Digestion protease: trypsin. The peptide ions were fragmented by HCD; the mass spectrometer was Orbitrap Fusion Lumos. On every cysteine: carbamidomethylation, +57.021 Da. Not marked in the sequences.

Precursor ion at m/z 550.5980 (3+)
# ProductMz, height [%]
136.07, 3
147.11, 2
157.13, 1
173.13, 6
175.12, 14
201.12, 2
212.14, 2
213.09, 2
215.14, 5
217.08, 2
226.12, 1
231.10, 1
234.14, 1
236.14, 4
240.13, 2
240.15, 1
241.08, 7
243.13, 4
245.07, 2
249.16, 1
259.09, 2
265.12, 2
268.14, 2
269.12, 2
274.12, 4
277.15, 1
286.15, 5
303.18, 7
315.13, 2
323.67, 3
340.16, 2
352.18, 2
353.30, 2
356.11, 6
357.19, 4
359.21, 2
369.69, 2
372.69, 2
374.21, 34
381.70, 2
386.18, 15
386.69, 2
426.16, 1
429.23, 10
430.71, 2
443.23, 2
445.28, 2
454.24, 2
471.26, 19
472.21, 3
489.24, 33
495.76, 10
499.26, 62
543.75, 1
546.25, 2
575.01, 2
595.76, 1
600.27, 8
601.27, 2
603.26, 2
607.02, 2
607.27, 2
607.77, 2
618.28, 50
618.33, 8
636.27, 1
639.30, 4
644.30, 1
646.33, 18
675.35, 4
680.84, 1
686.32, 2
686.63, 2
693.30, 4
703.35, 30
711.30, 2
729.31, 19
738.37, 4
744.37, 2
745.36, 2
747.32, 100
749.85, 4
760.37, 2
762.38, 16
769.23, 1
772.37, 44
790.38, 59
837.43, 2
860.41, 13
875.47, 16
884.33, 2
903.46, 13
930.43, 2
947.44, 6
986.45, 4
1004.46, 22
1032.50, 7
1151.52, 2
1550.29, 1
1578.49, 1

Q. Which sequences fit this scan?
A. RDNIFGSIEEDAQR [confident, 99%]

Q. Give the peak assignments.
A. {"173.13": "int. SI-CO", "175.12": "y1", "201.12": "int. SI", "215.14": "int. IE-CO", "217.08": "int. ED-CO", "231.10": "int. EE-CO", "241.08": "int. EE-H2O", "243.13": "int. IE", "245.07": "int. ED", "259.09": "int. EE", "286.15": "y2-NH3", "303.18": "y2", "315.13": "int. DAQ", "323.67": "b5²⁺", "352.18": "b6²⁺", "357.19": "y3-NH3", "374.21": "y3", "386.18": "b3", "386.69": "b7-H2O²⁺", "430.71": "y7²⁺", "443.23": "b8-H2O²⁺", "471.26": "a4", "472.21": "y4-NH3", "489.24": "y4", "499.26": "b4", "600.27": "y5-H2O", "618.28": "y5", "618.33": "a5", "646.33": "b5", "675.35": "a6", "686.32": "b6-NH3", "703.35": "b6", "729.31": "y6-H2O", "747.32": "y6", "762.38": "a7", "772.37": "b7-H2O", "790.38": "b7", "860.41": "y7", "875.47": "a8", "903.46": "b8", "947.44": "y8", "986.45": "y9-H2O", "1004.46": "y9", "1032.50": "b9", "1151.52": "y10"}

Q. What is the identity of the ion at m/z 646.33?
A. The peak at m/z 646.33 is b5: the first 5 residues (RDNIF), charge 1+.

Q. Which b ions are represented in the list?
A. b3, b4, b5, b6, b7, b8 and b9.

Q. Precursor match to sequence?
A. From the calculated m/z, 550.6008, an error of -5.0 ppm follows.